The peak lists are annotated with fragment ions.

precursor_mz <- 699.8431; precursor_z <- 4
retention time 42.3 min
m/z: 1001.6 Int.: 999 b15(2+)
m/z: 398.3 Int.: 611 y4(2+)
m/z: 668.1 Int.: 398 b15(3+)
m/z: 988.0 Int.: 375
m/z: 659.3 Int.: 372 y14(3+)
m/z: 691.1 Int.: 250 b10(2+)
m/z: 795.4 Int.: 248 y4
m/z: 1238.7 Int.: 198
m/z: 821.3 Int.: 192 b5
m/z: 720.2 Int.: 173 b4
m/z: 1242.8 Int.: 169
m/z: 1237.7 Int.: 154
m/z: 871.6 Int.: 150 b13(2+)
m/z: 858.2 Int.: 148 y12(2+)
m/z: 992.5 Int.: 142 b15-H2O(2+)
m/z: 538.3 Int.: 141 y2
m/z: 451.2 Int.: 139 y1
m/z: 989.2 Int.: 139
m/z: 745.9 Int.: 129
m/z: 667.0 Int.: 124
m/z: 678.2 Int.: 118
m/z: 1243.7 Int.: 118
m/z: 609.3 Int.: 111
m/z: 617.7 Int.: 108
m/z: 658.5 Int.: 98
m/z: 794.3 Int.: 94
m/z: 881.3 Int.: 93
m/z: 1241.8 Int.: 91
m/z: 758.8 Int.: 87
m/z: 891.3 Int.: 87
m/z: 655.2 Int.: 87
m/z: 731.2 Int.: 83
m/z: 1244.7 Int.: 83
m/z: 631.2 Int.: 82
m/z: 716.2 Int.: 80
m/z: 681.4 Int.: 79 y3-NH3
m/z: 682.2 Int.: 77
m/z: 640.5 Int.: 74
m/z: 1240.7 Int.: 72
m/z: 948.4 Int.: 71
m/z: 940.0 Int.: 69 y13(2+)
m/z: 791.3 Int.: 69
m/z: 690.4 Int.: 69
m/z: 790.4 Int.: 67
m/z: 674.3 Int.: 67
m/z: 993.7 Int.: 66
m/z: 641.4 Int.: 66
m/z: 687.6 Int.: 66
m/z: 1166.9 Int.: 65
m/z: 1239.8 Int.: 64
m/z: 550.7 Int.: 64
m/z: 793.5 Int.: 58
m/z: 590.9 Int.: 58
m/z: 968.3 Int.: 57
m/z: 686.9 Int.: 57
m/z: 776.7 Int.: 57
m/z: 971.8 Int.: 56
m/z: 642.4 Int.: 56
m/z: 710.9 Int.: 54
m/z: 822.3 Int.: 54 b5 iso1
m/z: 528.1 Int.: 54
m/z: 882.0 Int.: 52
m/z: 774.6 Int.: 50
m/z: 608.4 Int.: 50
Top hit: [TMTpro]-GNEDTPYEAVHSHPYPC[Carbamidomethyl]SK[TMTpro] - confident, 99%
Elemental formula: C110[13C]14H184N28[15N]4O39S | Calculated monoisotopic mass: 2795.3470 Da | Mass error: -1.3 ppm | Backbone bonds with an ion: 9 of 18 | Source protein: 3 beta-hydroxysteroid dehydrogenase type 7 (Hsd3b7, Q9EQC1) | Neutral mass: 2795.343 Da | Residues the ladder does not order: G1-D4, E8-V10, H11-H13, P14-Y15, P16-C17

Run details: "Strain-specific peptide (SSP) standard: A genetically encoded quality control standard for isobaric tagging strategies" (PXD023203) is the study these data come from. Organism(s): Mus musculus. Sample conditions: material: liver; mixed channels: liver from 8 mouse strains (129S1/SvImJ, A/J, C57BL/6J, CAST/EiJ, NOD/ShiLtJ, NZO/HlLtJ, PWK/PhJ, WSB/EiJ). The protein sample was treated with trypsin for digestion. Mass spectrometer: Orbitrap Eclipse. Fragmentation method: CID. Fragment masses are of low resolution, good to about 0.5 m/z.